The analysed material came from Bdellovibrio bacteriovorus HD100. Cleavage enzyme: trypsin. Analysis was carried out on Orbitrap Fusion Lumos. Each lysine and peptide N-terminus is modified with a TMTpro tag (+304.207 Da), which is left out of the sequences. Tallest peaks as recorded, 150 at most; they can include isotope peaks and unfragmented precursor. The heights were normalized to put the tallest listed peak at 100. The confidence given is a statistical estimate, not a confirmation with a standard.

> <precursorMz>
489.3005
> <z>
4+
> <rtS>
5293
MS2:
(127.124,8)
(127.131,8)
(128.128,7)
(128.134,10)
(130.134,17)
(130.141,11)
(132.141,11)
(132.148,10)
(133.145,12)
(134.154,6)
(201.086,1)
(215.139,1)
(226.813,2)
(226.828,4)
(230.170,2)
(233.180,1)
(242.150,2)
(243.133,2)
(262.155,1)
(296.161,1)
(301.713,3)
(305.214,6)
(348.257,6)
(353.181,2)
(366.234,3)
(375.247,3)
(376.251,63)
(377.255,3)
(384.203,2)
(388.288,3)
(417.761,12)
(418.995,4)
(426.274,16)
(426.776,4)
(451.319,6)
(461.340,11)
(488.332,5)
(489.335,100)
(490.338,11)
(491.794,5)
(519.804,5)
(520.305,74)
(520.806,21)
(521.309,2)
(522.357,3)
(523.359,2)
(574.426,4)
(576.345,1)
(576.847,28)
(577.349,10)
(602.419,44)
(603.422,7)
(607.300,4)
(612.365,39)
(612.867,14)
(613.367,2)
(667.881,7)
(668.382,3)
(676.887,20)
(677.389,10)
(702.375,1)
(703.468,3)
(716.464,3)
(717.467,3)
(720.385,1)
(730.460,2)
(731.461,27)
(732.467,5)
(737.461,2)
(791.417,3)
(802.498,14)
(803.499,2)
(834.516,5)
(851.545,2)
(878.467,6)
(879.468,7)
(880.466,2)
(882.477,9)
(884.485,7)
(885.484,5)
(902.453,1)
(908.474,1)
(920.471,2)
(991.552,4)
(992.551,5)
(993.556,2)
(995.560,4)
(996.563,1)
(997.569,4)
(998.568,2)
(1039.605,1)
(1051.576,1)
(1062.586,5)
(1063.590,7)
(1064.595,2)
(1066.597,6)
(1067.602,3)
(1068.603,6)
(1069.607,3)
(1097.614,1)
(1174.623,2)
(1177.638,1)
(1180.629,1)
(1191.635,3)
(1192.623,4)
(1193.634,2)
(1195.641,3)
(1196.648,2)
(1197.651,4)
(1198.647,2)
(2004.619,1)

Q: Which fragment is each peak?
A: 451.319 -> y1; 851.545 -> y4; 426.274 -> y4++; 491.794 -> y5++; 1039.605 -> y6; 520.305 -> y6++; 576.847 -> y7++; 612.365 -> y8++; 676.887 -> y9++; 376.251 -> b1; 602.419 -> b3; 731.461 -> b4; 802.498 -> b5; 737.461 -> y3-NH3; 834.516 -> y4-NH3; 417.761 -> y4-NH3++; 667.881 -> y9-H2O++; 348.257 -> a1; 461.340 -> a2; 574.426 -> a3; 703.468 -> a4; 201.086 -> internal EA; 215.139 -> internal LE-CO; 242.150 -> internal ALG; 243.133 -> internal LE; 305.214 -> whole tag; 127.124 -> reporter; 127.131 -> reporter; 128.128 -> reporter; 128.134 -> reporter; 130.134 -> reporter; 130.141 -> reporter; 132.141 -> reporter; 132.148 -> reporter; 133.145 -> reporter; 134.154 -> reporter; 377.255 -> b1 M+1; 426.776 -> y4++ M+1; 520.806 -> y6++ M+1; 521.309 -> y6++ M+2; 577.349 -> y7++ M+1; 603.422 -> b3 M+1; 612.867 -> y8++ M+1; 613.367 -> y8++ M+2; 668.382 -> y9-H2O++ M+1; 677.389 -> y9++ M+1; 732.467 -> b4 M+1; 803.499 -> b5 M+1

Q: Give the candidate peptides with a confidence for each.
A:
1. ALLEALGMPFRK	confident, 99%

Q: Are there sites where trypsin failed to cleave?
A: 1 missed: after R11.

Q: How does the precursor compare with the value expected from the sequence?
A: Since the calculated m/z is 489.3005, the error works out to -0.1 ppm.

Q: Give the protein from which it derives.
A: Large ribosomal subunit protein uL5 (rplE, Q6MJ25), residues 168 to 179.

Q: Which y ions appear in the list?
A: y1, y4, y5, y6, y7, y8 and y9.